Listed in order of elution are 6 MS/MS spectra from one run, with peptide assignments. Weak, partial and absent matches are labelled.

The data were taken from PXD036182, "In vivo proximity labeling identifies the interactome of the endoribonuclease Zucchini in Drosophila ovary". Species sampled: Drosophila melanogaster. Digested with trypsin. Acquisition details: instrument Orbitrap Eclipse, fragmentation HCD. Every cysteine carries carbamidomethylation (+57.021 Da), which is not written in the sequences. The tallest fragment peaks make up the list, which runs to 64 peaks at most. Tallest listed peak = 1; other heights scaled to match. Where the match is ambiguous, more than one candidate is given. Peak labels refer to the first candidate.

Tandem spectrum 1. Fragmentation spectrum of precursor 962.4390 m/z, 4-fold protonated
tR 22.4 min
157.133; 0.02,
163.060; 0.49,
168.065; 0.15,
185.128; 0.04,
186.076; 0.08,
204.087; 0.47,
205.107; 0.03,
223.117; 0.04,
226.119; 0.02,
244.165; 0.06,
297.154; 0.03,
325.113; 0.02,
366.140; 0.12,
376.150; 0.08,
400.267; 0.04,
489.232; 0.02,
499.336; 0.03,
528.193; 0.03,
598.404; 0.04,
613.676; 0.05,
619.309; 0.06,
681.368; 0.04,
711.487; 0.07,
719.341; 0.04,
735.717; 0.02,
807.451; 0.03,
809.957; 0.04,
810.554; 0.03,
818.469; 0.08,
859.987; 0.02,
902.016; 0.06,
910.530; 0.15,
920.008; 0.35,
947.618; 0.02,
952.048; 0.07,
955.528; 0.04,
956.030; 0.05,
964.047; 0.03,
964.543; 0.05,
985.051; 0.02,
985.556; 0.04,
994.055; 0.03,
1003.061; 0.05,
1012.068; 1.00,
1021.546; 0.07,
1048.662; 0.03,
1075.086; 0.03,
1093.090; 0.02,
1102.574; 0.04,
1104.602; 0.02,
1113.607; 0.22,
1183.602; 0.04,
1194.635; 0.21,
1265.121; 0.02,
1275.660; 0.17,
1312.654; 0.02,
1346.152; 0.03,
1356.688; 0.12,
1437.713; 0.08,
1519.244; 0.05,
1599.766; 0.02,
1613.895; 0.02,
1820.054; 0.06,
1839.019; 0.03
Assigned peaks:
244.17 → y2 +PK
400.27 → y3 +R
499.34 → y4 +V
598.40 → y5 +V
711.49 → y6 +L
810.55 → y7 +V
947.62 → y8 +H
1048.66 → y9 +T
818.47 → y14^2
185.13 → b2 +IA
809.96 → y14-NH3^2
157.13 → a2
168.07 → HexNAc-2H2O
186.08 → HexNAc-H2O
204.09 → HexNAc
366.14 → HexHexNAc
528.19 → Hex2HexNAc
910.53 → Y0^2
1012.07 → Y1^2
1113.61 → Y2^2
1194.64 → Y3^2
1275.66 → Y4^2
1356.69 → Y5^2
1820.05 → Y0
226.12 → internal PQ
297.15 → internal APQ
Possible sequences:
1) IAPQTN(+2026.69)FTHVLVVRPK (confidence 0.90)
PTMs: an N-glycan of composition HexNAc2Hex10 on N6; Mass error: -1.8 ppm; Backbone bonds with an ion: 9 of 15; Organism: Drosophila melanogaster

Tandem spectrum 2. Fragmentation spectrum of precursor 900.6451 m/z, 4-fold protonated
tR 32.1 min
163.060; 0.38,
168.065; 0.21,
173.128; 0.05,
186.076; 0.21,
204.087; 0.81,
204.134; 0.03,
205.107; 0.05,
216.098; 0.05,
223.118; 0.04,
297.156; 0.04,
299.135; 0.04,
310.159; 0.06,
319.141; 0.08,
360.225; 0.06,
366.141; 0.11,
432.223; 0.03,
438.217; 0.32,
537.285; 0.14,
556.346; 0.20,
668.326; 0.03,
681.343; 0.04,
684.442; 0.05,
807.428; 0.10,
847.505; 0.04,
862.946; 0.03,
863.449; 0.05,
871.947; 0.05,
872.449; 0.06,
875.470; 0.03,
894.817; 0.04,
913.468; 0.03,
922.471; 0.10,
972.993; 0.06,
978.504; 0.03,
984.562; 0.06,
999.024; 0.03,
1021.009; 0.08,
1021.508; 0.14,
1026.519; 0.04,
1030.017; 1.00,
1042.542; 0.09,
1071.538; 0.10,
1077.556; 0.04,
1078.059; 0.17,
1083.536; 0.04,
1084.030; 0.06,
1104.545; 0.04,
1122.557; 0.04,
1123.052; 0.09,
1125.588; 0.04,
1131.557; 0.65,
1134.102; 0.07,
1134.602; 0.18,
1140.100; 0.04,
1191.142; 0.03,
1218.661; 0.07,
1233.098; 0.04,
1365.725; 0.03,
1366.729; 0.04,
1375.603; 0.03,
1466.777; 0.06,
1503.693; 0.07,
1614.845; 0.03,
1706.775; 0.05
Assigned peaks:
204.13 → y2 +GK
360.23 → y4 +GV
556.35 → y6 +PV
684.44 → y7 +K
847.51 → y8 +Y
984.56 → y9 +H
1218.66 → y11 +SF
1365.73 → y12 +F
1466.78 → y13 +T
807.43 → y14^2 +F
871.95 → y15^2 +E
922.47 → y16^2 +T
972.99 → y17^2 +T
216.10 → b2 +NT
1375.60 → b11
1503.69 → b12 +K
862.95 → y15-H2O^2
913.47 → y16-H2O^2
299.14 → b3-H2O
168.07 → HexNAc-2H2O
186.08 → HexNAc-H2O
204.09 → HexNAc
366.14 → HexHexNAc
1030.02 → Y0^2
1131.56 → Y1^2
1233.10 → Y2^2
863.45 → y15-H2O^2+i
872.45 → y15^2+i
1366.73 → y12+i
Possible sequences:
1) N(+1540.53)TTEFTFSFHYKPVGVGK (confidence 0.90)
PTMs: an N-glycan of composition HexNAc2Hex7 on N1; Mass error: +0.5 ppm; Backbone bonds with an ion: 13 of 17; Organism: Drosophila melanogaster

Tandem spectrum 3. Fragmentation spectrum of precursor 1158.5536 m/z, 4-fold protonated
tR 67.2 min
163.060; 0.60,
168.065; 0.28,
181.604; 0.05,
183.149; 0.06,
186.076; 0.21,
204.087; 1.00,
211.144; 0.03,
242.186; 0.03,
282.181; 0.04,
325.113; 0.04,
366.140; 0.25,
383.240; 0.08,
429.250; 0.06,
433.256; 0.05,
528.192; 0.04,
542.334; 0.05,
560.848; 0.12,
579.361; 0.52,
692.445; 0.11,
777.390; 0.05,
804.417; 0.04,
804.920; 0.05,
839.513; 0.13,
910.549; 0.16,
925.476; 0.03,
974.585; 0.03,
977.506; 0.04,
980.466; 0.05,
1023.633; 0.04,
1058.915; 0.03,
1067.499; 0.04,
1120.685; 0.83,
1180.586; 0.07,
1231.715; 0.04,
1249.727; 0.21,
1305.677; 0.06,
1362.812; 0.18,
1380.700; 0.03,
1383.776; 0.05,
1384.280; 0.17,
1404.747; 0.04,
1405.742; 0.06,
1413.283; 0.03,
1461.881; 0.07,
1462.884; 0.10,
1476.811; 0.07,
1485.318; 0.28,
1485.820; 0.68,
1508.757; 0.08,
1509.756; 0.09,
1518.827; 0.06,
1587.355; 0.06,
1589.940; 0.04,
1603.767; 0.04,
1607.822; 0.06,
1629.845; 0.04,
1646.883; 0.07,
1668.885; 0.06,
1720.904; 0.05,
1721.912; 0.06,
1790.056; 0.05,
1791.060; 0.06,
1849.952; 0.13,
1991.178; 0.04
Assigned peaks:
383.24 → y3 +HVK
579.36 → y5 +PV
692.45 → y6 +I
839.51 → y7 +F
910.55 → y8 +A
1023.63 → y9 +I
1120.69 → y10 +P
560.85 → y10^2
1249.73 → y11 +E
1362.81 → y12 +L
1461.88 → y13 +V
1589.94 → y14 +Q
1790.06 → y16 +SL
777.39 → b7
977.51 → b9 +SI
1305.68 → b12 +SLQ
1404.75 → b13 +V
1646.88 → b15 +LE
1231.72 → y11-H2O
1629.85 → b15-NH3
168.07 → HexNAc-2H2O
186.08 → HexNAc-H2O
204.09 → HexNAc
366.14 → HexHexNAc
528.19 → Hex2HexNAc
1383.78 → Y0^2
1485.32 → Y1^2
183.15 → internal PI-CO
211.14 → internal PI
282.18 → internal PIA
429.25 → internal PIAF
433.26 → internal PVHV
542.33 → internal PIAFI
1384.28 → Y0^2+i
1405.74 → b13+i
1462.88 → y13+i
1485.82 → Y1^2+i
1791.06 → y16+i
Possible sequences:
1) KNYSGNISISLQVLEPIAFIPVHVK + an N-glycan of composition HexNAc2Hex9 (+1864.634 Da) (site open) (confidence 0.90)

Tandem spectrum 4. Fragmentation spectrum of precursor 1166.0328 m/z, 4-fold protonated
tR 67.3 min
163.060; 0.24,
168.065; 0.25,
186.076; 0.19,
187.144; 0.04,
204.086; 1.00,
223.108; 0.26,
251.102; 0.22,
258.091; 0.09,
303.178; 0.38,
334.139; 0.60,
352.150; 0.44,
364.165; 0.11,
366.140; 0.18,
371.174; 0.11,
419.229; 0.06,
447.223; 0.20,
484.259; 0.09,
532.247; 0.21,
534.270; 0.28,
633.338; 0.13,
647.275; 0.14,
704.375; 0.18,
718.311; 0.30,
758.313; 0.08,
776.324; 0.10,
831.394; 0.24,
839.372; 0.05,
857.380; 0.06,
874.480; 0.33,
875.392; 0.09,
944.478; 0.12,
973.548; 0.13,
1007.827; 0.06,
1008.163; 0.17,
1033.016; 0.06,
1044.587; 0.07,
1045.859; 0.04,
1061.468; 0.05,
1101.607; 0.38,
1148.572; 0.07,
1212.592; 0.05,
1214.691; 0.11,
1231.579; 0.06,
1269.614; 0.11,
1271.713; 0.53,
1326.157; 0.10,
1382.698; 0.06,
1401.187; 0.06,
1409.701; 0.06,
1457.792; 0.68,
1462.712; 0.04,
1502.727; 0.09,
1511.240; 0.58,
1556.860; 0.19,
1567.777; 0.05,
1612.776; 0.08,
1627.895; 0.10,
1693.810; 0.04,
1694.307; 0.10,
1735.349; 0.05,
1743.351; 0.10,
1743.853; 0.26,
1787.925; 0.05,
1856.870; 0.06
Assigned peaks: no ion series assigned
Possible sequences: none found

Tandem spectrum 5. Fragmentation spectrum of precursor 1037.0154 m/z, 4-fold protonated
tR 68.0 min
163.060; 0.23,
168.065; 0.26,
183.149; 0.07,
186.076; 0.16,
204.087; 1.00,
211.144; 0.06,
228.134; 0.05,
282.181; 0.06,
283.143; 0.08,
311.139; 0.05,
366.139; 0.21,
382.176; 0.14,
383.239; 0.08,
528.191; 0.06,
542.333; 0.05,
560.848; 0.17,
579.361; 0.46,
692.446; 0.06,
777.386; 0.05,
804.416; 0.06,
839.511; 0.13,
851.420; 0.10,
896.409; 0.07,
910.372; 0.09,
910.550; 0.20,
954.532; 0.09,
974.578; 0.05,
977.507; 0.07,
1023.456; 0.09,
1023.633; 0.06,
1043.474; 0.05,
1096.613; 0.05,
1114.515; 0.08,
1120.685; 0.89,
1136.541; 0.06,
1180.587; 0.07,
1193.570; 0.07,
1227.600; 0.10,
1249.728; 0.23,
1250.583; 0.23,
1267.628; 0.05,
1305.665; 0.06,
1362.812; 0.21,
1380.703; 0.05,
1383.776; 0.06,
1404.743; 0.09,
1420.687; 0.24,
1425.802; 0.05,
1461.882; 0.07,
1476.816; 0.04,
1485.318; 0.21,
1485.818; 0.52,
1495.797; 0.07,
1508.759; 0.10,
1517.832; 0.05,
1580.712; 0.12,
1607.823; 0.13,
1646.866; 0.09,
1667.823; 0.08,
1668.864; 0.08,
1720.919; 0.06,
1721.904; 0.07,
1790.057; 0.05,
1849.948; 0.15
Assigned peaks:
383.24 → y3 +HVK
579.36 → y5 +PV
692.45 → y6 +I
839.51 → y7 +F
910.55 → y8 +A
1023.63 → y9 +I
1120.69 → y10 +P
560.85 → y10^2
1249.73 → y11 +E
1362.81 → y12 +L
1461.88 → y13 +V
1790.06 → y16 +SLQ
777.39 → b7
977.51 → b9 +SI
1305.67 → b12 +SLQ
1404.74 → b13 +V
1517.83 → b14 +L
1646.87 → b15 +E
168.07 → HexNAc-2H2O
186.08 → HexNAc-H2O
204.09 → HexNAc
366.14 → HexHexNAc
528.19 → Hex2HexNAc
1383.78 → Y0^2
1485.32 → Y1^2
183.15 → internal PI-CO
211.14 → internal PI
228.13 → internal NI
282.18 → internal PIA
542.33 → internal PIAFI
1485.82 → Y1^2+i
Possible sequences:
1) KNYSGNISISLQVLEPIAFIPVHVK with an N-glycan of composition HexNAc2Hex6 (+1378.476 Da); the site is not settled (confidence 0.90)

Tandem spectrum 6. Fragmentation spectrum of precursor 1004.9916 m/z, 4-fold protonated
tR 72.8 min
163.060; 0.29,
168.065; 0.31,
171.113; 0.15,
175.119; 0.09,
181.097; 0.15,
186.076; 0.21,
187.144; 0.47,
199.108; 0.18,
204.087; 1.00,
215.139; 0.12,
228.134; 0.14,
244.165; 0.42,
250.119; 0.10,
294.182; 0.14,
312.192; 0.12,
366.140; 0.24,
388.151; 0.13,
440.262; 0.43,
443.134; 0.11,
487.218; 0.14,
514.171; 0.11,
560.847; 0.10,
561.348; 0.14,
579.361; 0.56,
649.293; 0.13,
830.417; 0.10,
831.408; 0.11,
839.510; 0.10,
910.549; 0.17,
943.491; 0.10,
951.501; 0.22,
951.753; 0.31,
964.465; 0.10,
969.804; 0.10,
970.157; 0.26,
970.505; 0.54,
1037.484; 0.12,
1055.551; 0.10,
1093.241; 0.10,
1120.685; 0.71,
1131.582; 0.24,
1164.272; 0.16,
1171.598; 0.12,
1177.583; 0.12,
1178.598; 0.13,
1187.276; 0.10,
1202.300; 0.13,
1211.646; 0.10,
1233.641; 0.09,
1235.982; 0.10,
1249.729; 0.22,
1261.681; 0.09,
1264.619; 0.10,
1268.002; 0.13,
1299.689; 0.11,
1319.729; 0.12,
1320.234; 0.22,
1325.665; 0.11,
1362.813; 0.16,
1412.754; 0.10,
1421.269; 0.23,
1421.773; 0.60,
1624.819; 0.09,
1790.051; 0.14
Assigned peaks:
579.36 → y5
839.51 → y7 +FI
910.55 → y8 +A
1120.69 → y10 +PI
560.85 → y10^2
1249.73 → y11 +E
1362.81 → y12 +L
1790.05 → y16
649.29 → b6
1177.58 → b11
250.12 → a2
168.07 → HexNAc-2H2O
186.08 → HexNAc-H2O
204.09 → HexNAc
366.14 → HexHexNAc
1319.73 → Y0^2
1421.27 → Y1^2
561.35 → y10^2+i
1320.23 → Y0^2+i
1421.77 → Y1^2+i
Possible sequences:
1) NYSGNISISLQVLEPIAFIPVHVK with an N-glycan of composition HexNAc2Hex6 (+1378.476 Da); the site is not settled (confidence 0.90)